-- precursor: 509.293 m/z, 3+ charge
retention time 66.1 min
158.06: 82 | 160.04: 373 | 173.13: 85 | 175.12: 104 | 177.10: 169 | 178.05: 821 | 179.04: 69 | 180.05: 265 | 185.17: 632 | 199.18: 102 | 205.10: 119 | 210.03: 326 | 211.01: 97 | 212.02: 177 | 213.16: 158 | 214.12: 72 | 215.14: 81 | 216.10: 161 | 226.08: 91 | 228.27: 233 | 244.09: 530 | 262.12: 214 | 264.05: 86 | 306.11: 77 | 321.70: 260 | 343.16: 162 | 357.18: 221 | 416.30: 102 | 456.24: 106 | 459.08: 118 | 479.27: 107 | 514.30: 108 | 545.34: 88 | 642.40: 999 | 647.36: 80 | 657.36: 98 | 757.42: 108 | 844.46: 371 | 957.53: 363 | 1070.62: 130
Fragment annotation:
y5 642.40
a2 185.17
NE internal 244.09
y7 844.46
y8 957.53
y5++ 321.70
NEI internal 357.18
VNE internal 343.16
NE-CO internal 216.10
b2 213.16
y9 1070.62
y6 757.42
y8++ 479.27
b4 456.24
y3 416.30
y11++ 657.36
NE-H2O internal 226.08
y4 545.34
VN internal 214.12
First choice: IVNEILSDPELRK [confident]
Monoisotopic mass: 1524.8512 Da; Share of listed intensity explained: 56%; Cleavages seen: 8 of 12; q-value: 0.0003; Residues the ladder does not order: I1-V2, N3-E4, L11-K13

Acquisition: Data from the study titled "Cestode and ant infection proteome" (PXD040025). Sample origin: Temnothorax nylanderi. The digesting enzyme was trypsin. The instrument was Q Exactive HF, and the fragmentation method was HCD.